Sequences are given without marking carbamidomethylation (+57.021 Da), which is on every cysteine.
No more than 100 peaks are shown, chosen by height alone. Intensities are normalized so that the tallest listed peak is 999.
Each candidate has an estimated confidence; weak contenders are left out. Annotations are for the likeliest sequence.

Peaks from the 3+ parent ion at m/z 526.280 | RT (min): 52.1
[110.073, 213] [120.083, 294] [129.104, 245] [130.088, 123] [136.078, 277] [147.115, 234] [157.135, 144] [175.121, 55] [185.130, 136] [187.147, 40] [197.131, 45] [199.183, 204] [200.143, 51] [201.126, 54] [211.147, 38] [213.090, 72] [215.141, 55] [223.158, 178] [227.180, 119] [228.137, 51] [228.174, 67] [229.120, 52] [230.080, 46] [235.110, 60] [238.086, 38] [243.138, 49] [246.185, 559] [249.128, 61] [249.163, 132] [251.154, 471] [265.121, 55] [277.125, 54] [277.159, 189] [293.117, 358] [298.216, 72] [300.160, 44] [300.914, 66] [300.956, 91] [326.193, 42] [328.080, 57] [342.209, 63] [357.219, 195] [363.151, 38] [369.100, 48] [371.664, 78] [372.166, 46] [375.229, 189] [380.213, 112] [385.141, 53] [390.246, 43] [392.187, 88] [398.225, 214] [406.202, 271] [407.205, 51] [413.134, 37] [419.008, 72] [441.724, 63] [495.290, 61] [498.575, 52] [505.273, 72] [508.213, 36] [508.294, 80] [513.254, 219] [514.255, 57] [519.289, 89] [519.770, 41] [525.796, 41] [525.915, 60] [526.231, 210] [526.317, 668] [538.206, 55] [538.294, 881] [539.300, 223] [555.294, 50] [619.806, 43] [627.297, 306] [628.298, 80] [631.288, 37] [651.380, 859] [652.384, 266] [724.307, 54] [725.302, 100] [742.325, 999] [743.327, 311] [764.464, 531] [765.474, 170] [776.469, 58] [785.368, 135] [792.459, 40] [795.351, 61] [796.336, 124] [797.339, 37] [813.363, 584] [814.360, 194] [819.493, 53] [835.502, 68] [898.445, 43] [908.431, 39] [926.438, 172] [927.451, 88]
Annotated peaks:
ion	m/z
H immonium	110.073
F immonium	120.083
y1-H2O+	129.104
y1-NH3+	130.088
Y immonium	136.078
y1+	147.115
AL-CO internal	157.135
AL internal	185.130
LI-CO internal	199.183
EV-CO internal	201.126
a2+	223.158
LI internal	227.180
y2-H2O+	228.174
EV internal	229.120
DN internal	230.080
y2+	246.185
IY-CO internal	249.163
b2+	251.154
YE-CO internal	265.121
IY internal	277.159
YE internal	293.117
ALI internal	298.216
DAL internal	300.160
y5++	326.193
y3-H2O+	357.219
b6-NH3++	363.151
b6++	371.664
b6++ 13C	372.166
y3+	375.229
b3-H2O+	380.213
LIY internal	390.246
YEV internal	392.187
b3+	398.225
IYE internal	406.202
IYE internal 13C	407.205
IYEV internal	505.273
b4+	513.254
b4+ 13C	514.255
LIYE internal	519.289
y4+	538.294
y4+ 13C	539.300
b5+	627.297
b5+ 13C	628.298
y5+	651.380
y5+ 13C	652.384
b6-H2O+	724.307
b6-NH3+	725.302
b6+	742.325
b6+ 13C	743.327
y6+	764.464
y6+ 13C	765.474
a7+	785.368
b7-H2O+	795.351
b7-NH3+	796.336
b7-NH3+ 13C	797.339
b7+	813.363
b7+ 13C	814.360
y7+	835.502
b8-H2O+	908.431
Candidates, best first:
* HLFDNDALIYEVK | 99%
PTMs: none
Formula: C73H109N17O22
Monoisotopic mass: 1575.7933 Da
Intensity explained: 80%
Cleavages seen: 11 of 12
From protein: Aldose 1-epimerase family protein (RAK27_17895, A0AAW9KA81)
Protein positions: 199-211
Taxon: Carnobacterium maltaromaticum
Neutral mass: 1575.818 Da

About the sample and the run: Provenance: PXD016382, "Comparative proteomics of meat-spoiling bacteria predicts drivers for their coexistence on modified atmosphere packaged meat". Conditions of this sample: material: bacterial cells; medium: meat simulation medium; time: exponential growth phase. Protease: trypsin. The fragmentation method was HCD, and the measurements were made on Q Exactive HF-X.